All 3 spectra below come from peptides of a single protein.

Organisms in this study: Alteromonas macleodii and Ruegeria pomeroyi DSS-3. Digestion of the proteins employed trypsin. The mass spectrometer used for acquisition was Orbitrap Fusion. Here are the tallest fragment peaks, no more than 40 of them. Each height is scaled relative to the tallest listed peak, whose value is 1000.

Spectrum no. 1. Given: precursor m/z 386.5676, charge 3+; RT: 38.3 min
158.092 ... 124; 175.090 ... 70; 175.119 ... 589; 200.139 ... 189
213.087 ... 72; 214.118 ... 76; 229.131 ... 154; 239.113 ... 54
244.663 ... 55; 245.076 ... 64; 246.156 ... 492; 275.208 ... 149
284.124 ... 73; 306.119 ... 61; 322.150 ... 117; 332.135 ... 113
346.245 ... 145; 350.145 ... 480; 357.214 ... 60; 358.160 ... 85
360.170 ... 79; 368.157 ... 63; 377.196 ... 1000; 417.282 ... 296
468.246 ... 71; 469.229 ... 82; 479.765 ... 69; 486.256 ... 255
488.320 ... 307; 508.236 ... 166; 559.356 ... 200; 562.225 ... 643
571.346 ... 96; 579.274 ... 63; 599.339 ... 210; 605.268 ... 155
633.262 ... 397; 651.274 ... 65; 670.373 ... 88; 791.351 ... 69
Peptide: KLDEIAAAAKK
Conf.: confident, 99%
Explained peaks:
158.092 ... 124 <n/a>; 175.090 ... 70 <n/a>; 175.119 ... 589 <n/a>; 200.139 ... 189 <n/a>
213.087 ... 72 <n/a>; 214.118 ... 76 <int(AAA)>; 229.131 ... 154 <n/a>; 239.113 ... 54 <n/a>
244.663 ... 55 <y5^2>; 245.076 ... 64 <n/a>; 246.156 ... 492 <n/a>; 275.208 ... 149 <y2>
284.124 ... 73 <n/a>; 306.119 ... 61 <n/a>; 322.150 ... 117 <n/a>; 332.135 ... 113 <n/a>
346.245 ... 145 <y3>; 350.145 ... 480 <n/a>; 357.214 ... 60 <b3>; 358.160 ... 85 <int(LDE)>
360.170 ... 79 <n/a>; 368.157 ... 63 <n/a>; 377.196 ... 1000 <n/a>; 417.282 ... 296 <y4>
468.246 ... 71 <b4-H2O>; 469.229 ... 82 <b4-NH3>; 479.765 ... 69 <n/a>; 486.256 ... 255 <b4>
488.320 ... 307 <y5>; 508.236 ... 166 <n/a>; 559.356 ... 200 <y6>; 562.225 ... 643 <n/a>
571.346 ... 96 <a5>; 579.274 ... 63 <n/a>; 599.339 ... 210 <b5>; 605.268 ... 155 <n/a>
633.262 ... 397 <n/a>; 651.274 ... 65 <n/a>; 670.373 ... 88 <b6>; 791.351 ... 69 <n/a>
Another precursor seems to contribute: ETHPDAMMAR (3+), giving y1 175.119, y2 246.156, b3 368.157, y3 377.196, y4 508.236, y5 579.274, b6 651.274, y7 791.351

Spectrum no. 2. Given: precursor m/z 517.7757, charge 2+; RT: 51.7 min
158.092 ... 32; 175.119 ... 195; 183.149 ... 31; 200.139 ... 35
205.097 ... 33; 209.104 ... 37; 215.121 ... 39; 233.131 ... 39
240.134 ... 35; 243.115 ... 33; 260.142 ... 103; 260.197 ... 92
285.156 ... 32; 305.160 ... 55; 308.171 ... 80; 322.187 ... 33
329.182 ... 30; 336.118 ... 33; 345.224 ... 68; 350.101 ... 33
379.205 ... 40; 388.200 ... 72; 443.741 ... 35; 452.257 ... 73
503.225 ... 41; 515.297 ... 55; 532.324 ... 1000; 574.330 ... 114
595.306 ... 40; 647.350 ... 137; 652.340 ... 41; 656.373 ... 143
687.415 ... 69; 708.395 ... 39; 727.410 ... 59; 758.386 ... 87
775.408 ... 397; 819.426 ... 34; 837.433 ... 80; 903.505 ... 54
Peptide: MKQDPIFR
Conf.: confident, 99%
Explained peaks:
158.092 ... 32 <y1-NH3>; 175.119 ... 195 <y1>; 183.149 ... 31 <n/a>; 200.139 ... 35 <n/a>
205.097 ... 33 <n/a>; 209.104 ... 37 <n/a>; 215.121 ... 39 <n/a>; 233.131 ... 39 <n/a>
240.134 ... 35 <n/a>; 243.115 ... 33 <b2-NH3>; 260.142 ... 103 <b2>; 260.197 ... 92 <n/a>
285.156 ... 32 <n/a>; 305.160 ... 55 <y2-NH3>; 308.171 ... 80 <n/a>; 322.187 ... 33 <y2>
329.182 ... 30 <n/a>; 336.118 ... 33 <n/a>; 345.224 ... 68 <n/a>; 350.101 ... 33 <n/a>
379.205 ... 40 <y6-H2O^2>; 388.200 ... 72 <b3>; 443.741 ... 35 <y7-NH3^2>; 452.257 ... 73 <y7^2>
503.225 ... 41 <b4>; 515.297 ... 55 <y4-NH3>; 532.324 ... 1000 <y4>; 574.330 ... 114 <n/a>
595.306 ... 40 <n/a>; 647.350 ... 137 <y5>; 652.340 ... 41 <n/a>; 656.373 ... 143 <n/a>
687.415 ... 69 <n/a>; 708.395 ... 39 <n/a>; 727.410 ... 59 <n/a>; 758.386 ... 87 <y6-NH3>
775.408 ... 397 <y6>; 819.426 ... 34 <n/a>; 837.433 ... 80 <n/a>; 903.505 ... 54 <y7>

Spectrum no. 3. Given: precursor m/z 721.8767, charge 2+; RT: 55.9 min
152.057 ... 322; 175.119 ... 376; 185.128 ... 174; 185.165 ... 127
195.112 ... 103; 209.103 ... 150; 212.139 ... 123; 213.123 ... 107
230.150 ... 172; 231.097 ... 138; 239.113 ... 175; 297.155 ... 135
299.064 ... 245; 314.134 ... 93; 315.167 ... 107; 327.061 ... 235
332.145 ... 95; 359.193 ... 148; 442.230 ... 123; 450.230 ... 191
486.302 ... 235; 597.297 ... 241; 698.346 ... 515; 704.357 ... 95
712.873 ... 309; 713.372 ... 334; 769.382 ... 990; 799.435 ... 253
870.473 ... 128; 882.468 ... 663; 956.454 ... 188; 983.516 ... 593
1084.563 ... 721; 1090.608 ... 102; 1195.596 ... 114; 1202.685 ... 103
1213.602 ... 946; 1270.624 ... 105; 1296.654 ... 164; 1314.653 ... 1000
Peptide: KTETTLATFSTSR
Conf.: confident, 99%
Explained peaks:
152.057 ... 322 <n/a>; 175.119 ... 376 <y1>; 185.128 ... 174 <int(LA)>; 185.165 ... 127 <n/a>
195.112 ... 103 <n/a>; 209.103 ... 150 <n/a>; 212.139 ... 123 <b2-H2O>; 213.123 ... 107 <b2-NH3>
230.150 ... 172 <b2>; 231.097 ... 138 <int(TE)>; 239.113 ... 175 <n/a>; 297.155 ... 135 <n/a>
299.064 ... 245 <n/a>; 314.134 ... 93 <int(TET-H2O)>; 315.167 ... 107 <n/a>; 327.061 ... 235 <n/a>
332.145 ... 95 <int(TET)>; 359.193 ... 148 <b3>; 442.230 ... 123 <b4-H2O>; 450.230 ... 191 <y4>
486.302 ... 235 <n/a>; 597.297 ... 241 <y5>; 698.346 ... 515 <y6>; 704.357 ... 95 <n/a>
712.873 ... 309 <precursor-H2O^2>; 713.372 ... 334 <precursor-H2O^2 M+1>; 769.382 ... 990 <y7>; 799.435 ... 253 <n/a>
870.473 ... 128 <n/a>; 882.468 ... 663 <y8>; 956.454 ... 188 <n/a>; 983.516 ... 593 <y9>
1084.563 ... 721 <y10>; 1090.608 ... 102 <n/a>; 1195.596 ... 114 <y11-H2O>; 1202.685 ... 103 <n/a>
1213.602 ... 946 <y11>; 1270.624 ... 105 <n/a>; 1296.654 ... 164 <y12-H2O>; 1314.653 ... 1000 <y12>

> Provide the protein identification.
Uncharacterized protein (SPO0311, Q5LXA5, Ruegeria pomeroyi).

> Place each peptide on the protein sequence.
KLDEIAAAAKK (125-135), KTETTLATFSTSR (135-147), MKQDPIFR (279-286).

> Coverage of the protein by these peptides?
That is 31 of 335 residues, so 9%.